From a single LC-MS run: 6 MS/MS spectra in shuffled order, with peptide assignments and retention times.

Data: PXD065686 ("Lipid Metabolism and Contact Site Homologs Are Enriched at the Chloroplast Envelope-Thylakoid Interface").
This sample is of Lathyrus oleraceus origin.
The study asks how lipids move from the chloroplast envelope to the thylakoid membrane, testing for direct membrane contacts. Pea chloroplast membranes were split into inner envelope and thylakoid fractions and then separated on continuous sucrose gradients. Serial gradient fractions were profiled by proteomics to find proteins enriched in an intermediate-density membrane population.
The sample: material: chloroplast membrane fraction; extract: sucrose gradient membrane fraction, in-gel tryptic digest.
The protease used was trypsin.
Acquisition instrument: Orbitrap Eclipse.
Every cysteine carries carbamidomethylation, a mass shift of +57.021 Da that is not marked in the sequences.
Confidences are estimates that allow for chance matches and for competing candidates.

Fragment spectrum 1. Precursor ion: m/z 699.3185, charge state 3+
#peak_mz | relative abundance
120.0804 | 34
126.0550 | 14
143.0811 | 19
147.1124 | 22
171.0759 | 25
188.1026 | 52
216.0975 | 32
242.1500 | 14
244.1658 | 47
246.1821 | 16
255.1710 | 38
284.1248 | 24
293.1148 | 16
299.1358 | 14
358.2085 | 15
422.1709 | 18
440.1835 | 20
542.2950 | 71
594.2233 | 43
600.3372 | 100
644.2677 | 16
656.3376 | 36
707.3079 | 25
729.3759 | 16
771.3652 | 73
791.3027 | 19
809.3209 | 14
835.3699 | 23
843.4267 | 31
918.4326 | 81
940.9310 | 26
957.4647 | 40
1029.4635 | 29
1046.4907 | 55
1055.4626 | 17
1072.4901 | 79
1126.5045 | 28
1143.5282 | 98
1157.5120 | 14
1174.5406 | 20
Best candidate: NTPDAYM[Oxidation]LQQFDNPSNPK (confident, 99%)
Labelled peaks: y8 at 918.43 | y7 at 771.37 | y5 at 542.30 | y9 at 1046.49 | a2 at 188.10 | y2 at 244.17 | PDAYM[Oxidation] internal at 594.22 | y6 at 656.34 | imm. F at 120.08 | b2 at 216.10 | y9-NH3 at 1029.46 | y16 2+ at 940.93 | PDAYM[Oxidation]L internal at 707.31 | PDA internal at 284.12 | y1 at 147.11 | y10 at 1174.54 | b7-H2O at 791.30 | b6-H2O at 644.27 | y3 at 358.21 | LQ internal at 242.15 | NPS internal at 299.14 | b7 at 809.32 | y10-NH3 at 1157.51
Eluted at 61.9 min

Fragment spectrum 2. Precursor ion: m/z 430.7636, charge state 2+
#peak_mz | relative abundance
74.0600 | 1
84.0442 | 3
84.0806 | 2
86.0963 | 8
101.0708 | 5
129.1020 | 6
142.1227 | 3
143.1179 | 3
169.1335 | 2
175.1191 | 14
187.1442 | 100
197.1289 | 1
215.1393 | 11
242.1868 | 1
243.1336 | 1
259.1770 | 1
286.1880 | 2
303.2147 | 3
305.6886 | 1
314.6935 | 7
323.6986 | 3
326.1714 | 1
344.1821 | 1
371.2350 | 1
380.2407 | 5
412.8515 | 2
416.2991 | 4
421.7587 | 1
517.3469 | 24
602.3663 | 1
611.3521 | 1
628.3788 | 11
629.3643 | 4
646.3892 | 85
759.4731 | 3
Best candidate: TIETLKR (confident, 99%)
Labelled peaks: a2 at 187.14 | y5 at 646.39 | y4 at 517.35 | y1 at 175.12 | b2 at 215.14 | y5-H2O at 628.38 | imm. L/I at 86.10 | y5-H2O 2+ at 314.69 | y6 2+ at 380.24 | y3 at 416.30 | y5-NH3 at 629.36 | y5 2+ at 323.70 | y6 at 759.47 | y2 at 303.21 | imm. E-H2O at 84.04 | imm. K-NH3 at 84.08 | y2-NH3 at 286.19 | y6-H2O 2+ at 371.24 | b3 at 344.18 | precursor-H2O 2+ at 421.76 | a1 at 74.06 | IE internal at 243.13 | LK internal at 242.19 | y4 2+ at 259.18 | b3-H2O at 326.17 | b2-H2O at 197.13
Eluted at 14.3 min

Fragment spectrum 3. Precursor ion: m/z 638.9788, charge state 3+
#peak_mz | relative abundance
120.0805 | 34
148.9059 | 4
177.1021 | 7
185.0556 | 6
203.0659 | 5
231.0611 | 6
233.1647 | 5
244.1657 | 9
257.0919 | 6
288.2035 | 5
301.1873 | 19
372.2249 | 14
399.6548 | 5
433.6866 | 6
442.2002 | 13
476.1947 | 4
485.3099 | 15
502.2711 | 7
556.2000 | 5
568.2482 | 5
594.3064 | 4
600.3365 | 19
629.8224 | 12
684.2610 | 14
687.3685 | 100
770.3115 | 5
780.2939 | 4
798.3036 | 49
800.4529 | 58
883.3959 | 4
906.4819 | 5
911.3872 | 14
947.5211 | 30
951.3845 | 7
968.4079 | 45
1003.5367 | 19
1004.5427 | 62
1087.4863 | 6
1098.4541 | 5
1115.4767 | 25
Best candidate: DDTSHQNIGFLSDIAGPK (confident, 99%)
Labelled peaks: y7 at 687.37 | y10 at 1004.54 | y8 at 800.45 | b7 at 798.30 | b9 at 968.41 | imm. F at 120.08 | y9 at 947.52 | b10 at 1115.48 | y6 at 600.34 | y3 at 301.19 | y5 at 485.31 | b8 at 911.39 | b6 at 684.26 | y4 at 372.22 | y2 at 244.17 | b9-NH3 at 951.38 | a10 at 1087.49 | b2 at 231.06 | b7 2+ at 399.65 | b5 at 556.20 | a7 at 770.31 | a2 at 203.07 | b10-NH3 at 1098.45 | a8 at 883.40 | b9-NH3 2+ at 476.19 | b7-H2O at 780.29
Eluted at 77.9 min

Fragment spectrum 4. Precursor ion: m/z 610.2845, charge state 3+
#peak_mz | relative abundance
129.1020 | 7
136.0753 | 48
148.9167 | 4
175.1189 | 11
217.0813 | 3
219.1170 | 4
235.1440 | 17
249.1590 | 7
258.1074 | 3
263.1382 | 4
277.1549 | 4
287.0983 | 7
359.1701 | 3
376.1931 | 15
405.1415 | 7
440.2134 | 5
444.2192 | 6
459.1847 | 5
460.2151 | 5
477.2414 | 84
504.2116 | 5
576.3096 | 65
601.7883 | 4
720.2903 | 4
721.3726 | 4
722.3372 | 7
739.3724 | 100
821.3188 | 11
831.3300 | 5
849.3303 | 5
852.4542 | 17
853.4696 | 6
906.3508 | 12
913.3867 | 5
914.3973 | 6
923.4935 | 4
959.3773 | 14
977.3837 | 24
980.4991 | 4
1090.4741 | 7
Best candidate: GAEM[Oxidation]VTDEGAIYVTSNR (confident, 99%)
Labelled peaks: y6 at 739.37 | y4 at 477.24 | y5 at 576.31 | imm. Y at 136.08 | b10 at 977.38 | y7 at 852.45 | YV-CO internal at 235.14 | y3 at 376.19 | b10-H2O at 959.38 | b9 at 906.35 | y1 at 175.12 | b11 at 1090.47 | b4 at 405.14 | IY-CO internal at 249.16 | b10-CH4SO isotope at 914.40 | b5 at 504.21 | b5-CH4SO at 440.21 | y4-NH3 at 460.22 | b8 at 849.33 | b10-CH4SO at 913.39 | b7 at 720.29 | y8 at 923.49 | IY internal at 277.15 | YV internal at 263.14 | b3 at 258.11 | y3-NH3 at 359.17 | TD internal at 217.08
Eluted at 54.2 min

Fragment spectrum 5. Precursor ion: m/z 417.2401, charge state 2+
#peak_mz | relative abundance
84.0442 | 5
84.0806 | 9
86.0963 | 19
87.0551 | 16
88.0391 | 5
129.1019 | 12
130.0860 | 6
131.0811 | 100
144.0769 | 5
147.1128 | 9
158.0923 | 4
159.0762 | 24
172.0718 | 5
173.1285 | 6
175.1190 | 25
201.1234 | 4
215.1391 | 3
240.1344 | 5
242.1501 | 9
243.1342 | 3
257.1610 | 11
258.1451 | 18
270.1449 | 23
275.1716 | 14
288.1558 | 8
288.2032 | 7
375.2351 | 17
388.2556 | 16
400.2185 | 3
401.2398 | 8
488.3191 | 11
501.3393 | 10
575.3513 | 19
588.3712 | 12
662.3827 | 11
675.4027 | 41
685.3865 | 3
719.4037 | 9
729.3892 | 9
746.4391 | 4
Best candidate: SASSLLQK (confident, 99%)
Labelled peaks: a2 at 131.08 | y6 at 675.40 | b2 at 159.08 | SSL-H2O internal at 270.14 | imm. L/I at 86.10 | y2-NH3 at 258.15 | y3 at 388.26 | y2 at 275.17 | y5 at 588.37 | y1-H2O at 129.10 | y2-H2O at 257.16 | y4 at 501.34 | y1 at 147.11 | imm. K-NH3 at 84.08 | LQ internal at 242.15 | SSLL internal at 401.24 | SSL internal at 288.16 | y1-NH3 at 130.09 | SL-CO internal at 173.13 | imm. Q-NH3 at 84.04 | y7 at 746.44 | SL internal at 201.12
Eluted at 19.4 min

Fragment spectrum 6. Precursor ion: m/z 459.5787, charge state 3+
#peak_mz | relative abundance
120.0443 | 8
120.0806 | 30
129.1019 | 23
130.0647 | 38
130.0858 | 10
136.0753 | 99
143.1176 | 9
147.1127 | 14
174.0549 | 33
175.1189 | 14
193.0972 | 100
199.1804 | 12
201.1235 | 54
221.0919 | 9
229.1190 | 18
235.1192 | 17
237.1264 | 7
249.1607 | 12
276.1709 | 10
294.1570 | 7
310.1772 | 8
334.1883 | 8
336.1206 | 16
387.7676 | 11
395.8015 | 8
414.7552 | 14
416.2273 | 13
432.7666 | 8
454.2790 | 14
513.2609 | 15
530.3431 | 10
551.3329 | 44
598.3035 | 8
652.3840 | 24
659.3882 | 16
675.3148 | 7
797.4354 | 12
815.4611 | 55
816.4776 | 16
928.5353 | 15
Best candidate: GYDLLYTPHVAK (confident, 99%)
Labelled peaks: a2 at 193.10 | imm. Y at 136.08 | y2-NH3 at 201.12 | y5 at 551.33 | y6 at 652.38 | y1-H2O at 129.10 | DL internal at 229.12 | PH internal at 235.12 | b3 at 336.12 | y8 at 928.54 | y1 at 147.11 | y4 at 454.28 | y7-H2O at 797.44 | y5 2+ at 276.17 | y1-NH3 at 130.09 | b2 at 221.09 | PHV internal at 334.19
Eluted at 59.6 min